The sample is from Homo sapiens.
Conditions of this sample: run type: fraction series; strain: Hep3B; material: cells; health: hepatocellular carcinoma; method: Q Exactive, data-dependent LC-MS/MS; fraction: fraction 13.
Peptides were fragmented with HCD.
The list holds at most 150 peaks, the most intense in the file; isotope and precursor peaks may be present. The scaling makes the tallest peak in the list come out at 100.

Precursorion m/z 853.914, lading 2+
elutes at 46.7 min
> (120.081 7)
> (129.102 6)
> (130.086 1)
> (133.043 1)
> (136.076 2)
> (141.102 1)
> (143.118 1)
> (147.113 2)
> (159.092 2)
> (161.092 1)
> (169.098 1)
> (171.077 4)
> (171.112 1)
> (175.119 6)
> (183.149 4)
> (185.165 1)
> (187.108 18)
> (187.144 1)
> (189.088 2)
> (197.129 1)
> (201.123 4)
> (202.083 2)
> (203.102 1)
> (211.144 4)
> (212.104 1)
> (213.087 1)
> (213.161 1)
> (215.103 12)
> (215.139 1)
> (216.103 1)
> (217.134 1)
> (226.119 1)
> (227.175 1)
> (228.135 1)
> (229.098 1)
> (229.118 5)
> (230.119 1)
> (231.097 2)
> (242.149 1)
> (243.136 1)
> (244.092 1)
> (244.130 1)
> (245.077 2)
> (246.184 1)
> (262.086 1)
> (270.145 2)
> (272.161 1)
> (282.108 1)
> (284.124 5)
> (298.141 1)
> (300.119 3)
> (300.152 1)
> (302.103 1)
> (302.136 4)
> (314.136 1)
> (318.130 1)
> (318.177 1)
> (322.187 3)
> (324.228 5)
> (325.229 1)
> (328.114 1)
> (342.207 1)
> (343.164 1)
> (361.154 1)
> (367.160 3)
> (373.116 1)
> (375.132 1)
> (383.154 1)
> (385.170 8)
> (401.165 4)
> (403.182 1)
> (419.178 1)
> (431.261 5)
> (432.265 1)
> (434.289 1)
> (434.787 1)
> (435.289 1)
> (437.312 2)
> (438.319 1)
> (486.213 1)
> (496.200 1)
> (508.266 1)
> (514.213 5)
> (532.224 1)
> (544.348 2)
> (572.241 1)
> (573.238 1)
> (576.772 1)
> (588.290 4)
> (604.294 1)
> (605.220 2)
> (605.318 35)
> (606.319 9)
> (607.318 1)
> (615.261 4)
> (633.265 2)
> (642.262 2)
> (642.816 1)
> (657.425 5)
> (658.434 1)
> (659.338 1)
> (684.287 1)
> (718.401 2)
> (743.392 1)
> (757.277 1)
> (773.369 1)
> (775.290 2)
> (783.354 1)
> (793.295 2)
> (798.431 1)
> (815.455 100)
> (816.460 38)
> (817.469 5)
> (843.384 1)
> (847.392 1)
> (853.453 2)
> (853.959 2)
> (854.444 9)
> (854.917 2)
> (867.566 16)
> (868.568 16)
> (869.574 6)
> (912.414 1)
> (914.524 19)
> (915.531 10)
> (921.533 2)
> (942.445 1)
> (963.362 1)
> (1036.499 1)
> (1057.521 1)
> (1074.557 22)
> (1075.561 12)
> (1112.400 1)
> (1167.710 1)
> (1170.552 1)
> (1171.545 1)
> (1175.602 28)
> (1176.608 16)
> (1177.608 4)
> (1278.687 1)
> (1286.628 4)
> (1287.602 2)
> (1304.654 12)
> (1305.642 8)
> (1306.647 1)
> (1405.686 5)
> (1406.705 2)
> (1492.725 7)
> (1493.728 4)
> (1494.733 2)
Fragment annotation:
  175.119 y(1) +R
  322.187 y(2) +F
  508.266 y(3) +W
  605.318 y(4) +P
  718.401 y(5) +L
  815.455 y(6) +P
  914.524 y(7) +V
  1074.557 y(8) +C(cam)
  1175.602 y(9) +T
  1304.654 y(10) +E
  1405.686 y(11) +T
  1492.725 y(12) +S
  215.103 b(2) +DV
  302.136 b(3) +S
  403.182 b(4) +T
  532.224 b(5) +E
  633.265 b(6) +T
  793.295 b(7) +C(cam)
  588.290 y(4)-NH3
  798.431 y(6)-NH3
  1057.521 y(8)-NH3
  1286.628 y(10)-H2O
  284.124 b(3)-H2O
  385.170 b(4)-H2O
  514.213 b(5)-H2O
  615.261 b(6)-H2O
  775.290 b(7)-H2O
  187.108 a(2)
  161.092 int(ST-CO)
  171.077 int(ST-H2O)
  183.149 int(PL-CO)
  189.088 int(ST)
  197.129 int(VP)
  203.102 int(TE-CO)
  211.144 int(PL)
  213.087 int(TE-H2O)
  231.097 int(TE)
  262.086 int(TC(cam))
  300.119 int(STE-H2O)
  318.130 int(STE)
  361.154 int(TC(cam)V)
  419.178 int(STET)
  120.081 imm F
  133.043 imm C(cam)
  159.092 imm W
  606.319 y(4)+i
  607.318 y(4)+2i
  816.460 y(6)+i
  817.469 y(6)+2i
  915.531 y(7)+i
  1075.561 y(8)+i
  1176.608 y(9)+i
  1177.608 y(9)+2i
  1493.728 y(12)+i
  1494.733 y(12)+2i
Match: DVSTETC(cam)VPLPWFR
Confidence in the match: 0.99
PTMs: carbamidomethylation on C7 | Chemical formula: C77H115N19O23S | Calculated mass: 1705.8134 Da | Explained intensity: 70% | Backbone bonds with an ion: 12 of 13 | Protein match: Aladin (AAAS, Q9NRG9) | Neutral mass: 1705.813 Da